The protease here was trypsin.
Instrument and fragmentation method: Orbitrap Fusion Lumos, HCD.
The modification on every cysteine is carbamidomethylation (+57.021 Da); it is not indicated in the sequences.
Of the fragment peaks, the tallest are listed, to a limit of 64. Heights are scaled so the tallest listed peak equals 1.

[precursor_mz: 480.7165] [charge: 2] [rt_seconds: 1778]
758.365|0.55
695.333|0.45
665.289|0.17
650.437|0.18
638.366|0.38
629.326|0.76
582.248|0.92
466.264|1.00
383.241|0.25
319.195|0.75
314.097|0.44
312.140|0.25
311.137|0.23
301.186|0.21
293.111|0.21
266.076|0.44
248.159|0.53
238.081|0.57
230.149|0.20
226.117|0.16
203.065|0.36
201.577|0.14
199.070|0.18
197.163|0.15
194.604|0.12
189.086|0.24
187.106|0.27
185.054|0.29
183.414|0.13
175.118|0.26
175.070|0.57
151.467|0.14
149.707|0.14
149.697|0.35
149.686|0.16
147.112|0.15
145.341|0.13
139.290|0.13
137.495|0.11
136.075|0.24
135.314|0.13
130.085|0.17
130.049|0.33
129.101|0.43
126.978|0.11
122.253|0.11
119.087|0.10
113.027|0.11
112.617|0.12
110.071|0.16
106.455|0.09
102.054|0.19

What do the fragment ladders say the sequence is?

A precursor at m/z 480.7165 with charge 2+ means a neutral mass of 959.418 Da.

In the y series, reading runs from the C-terminus and begins at water plus a proton (19.018):
y1 147.112: +128.094 = K
y2 248.159: +101.047 = T
y3 319.195: +71.036 = A
y4 466.264: +147.069 = F
y5 629.326: +163.062 = Y
y6 758.365: +129.039 = E
Gap from the last y ion to MH+: 202.06 = a mass that would fit A + M, or D + S

From these steps alone: <202.06>EYFATK.

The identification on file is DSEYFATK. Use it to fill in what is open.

202.06: DS, 202.059 by calculation
Whole peptide: calculated 959.424 Da, measured 959.418.

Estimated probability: 0.99
Fragment annotation: 147.11: y1 | 248.16: y2 | 319.20: y3 | 466.26: y4 | 629.33: y5 | 758.37: y6 | 203.07: b2 | 129.10: y1-H2O | 130.09: y1-NH3 | 230.15: y2-H2O | 301.19: y3-H2O | 185.05: b2-H2O | 314.10: b3-H2O | 175.07: a2 | 293.11: internal EY | 311.14: internal YF | 102.05: immonium E | 136.08: immonium Y